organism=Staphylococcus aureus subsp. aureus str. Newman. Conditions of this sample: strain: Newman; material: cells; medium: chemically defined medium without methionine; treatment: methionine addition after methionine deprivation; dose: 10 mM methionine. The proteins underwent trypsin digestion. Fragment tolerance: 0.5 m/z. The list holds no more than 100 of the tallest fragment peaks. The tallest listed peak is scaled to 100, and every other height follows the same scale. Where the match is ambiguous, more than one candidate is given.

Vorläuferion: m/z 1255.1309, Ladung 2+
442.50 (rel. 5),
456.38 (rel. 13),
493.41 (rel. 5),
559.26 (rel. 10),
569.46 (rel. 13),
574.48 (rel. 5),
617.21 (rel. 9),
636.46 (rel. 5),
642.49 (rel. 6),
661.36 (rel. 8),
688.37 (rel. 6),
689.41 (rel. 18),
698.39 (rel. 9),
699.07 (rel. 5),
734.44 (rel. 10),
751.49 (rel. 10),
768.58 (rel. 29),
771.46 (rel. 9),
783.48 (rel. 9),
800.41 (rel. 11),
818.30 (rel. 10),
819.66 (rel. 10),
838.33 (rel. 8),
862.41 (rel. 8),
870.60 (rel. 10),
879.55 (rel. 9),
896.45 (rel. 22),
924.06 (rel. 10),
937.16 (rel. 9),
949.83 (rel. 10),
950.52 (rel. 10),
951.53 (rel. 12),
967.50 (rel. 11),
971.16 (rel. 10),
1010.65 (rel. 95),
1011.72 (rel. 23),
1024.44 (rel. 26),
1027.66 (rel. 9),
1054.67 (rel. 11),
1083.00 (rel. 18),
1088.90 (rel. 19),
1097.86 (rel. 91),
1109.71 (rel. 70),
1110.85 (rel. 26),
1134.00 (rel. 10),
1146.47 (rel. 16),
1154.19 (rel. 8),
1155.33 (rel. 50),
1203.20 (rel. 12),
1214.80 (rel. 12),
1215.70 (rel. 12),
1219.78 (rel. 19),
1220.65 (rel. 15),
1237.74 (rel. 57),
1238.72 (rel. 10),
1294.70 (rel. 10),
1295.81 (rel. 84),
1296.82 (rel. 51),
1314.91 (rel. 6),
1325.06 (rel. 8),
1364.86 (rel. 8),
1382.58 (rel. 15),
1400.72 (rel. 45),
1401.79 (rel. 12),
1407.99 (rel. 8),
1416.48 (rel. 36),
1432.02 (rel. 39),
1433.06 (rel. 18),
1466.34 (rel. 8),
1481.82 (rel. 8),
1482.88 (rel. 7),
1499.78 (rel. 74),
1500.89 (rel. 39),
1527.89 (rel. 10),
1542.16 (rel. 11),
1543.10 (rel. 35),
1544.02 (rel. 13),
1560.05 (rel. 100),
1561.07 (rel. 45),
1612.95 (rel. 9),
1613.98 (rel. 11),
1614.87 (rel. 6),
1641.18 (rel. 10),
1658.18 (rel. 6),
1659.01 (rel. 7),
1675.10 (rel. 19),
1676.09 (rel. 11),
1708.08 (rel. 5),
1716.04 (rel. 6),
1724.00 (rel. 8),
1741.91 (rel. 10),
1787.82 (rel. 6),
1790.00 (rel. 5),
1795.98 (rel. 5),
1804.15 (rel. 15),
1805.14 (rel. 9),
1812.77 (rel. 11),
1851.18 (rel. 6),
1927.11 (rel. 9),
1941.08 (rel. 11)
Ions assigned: 1560.05 = y13 | 1010.65 = y9 | 1097.86 = y18^2 | 1295.81 = y11 | 1499.78 = b12 | 1109.71 = y10 | 1296.82 = y11 13C | 1155.33 = y19^2 | 1561.07 = y13 13C | 1400.72 = b11 | 1500.89 = b12 13C | 1432.02 = y12 | 768.58 = y7 | 1110.85 = y10 13C | 1011.72 = y9 13C | 1675.10 = y14 | 1433.06 = y12 13C | 689.41 = b6-17 | 1804.15 = y15 | 456.38 = y4 | 569.46 = y5 | 1401.79 = b11 13C | 1941.08 = b16 | 1676.09 = y14 13C | 1812.77 = b15 | 971.16 = b16^2 | 751.49 = y7-17 | 950.52 = b8 | 1741.91 = b14 | 559.26 = b5-18 | 1027.66 = b17^2 | 879.55 = y8-17 | 1805.14 = y15 13C | 1481.82 = b12-18 | 838.33 = y14^2 | 1724.00 = b14-18 | 688.37 = b6-18 | 1795.98 = b15-17
Top candidate: SIDFNEEDQK(+8)WVNQAQLLTSK(+8)
Confidence: almost certain
Modifications: a heavy SILAC label on K10 and a heavy SILAC label on K21 | Precursor error: +0.2 ppm | Share of listed intensity explained: 61% | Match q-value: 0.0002 | Observed mass: 2508.247 Da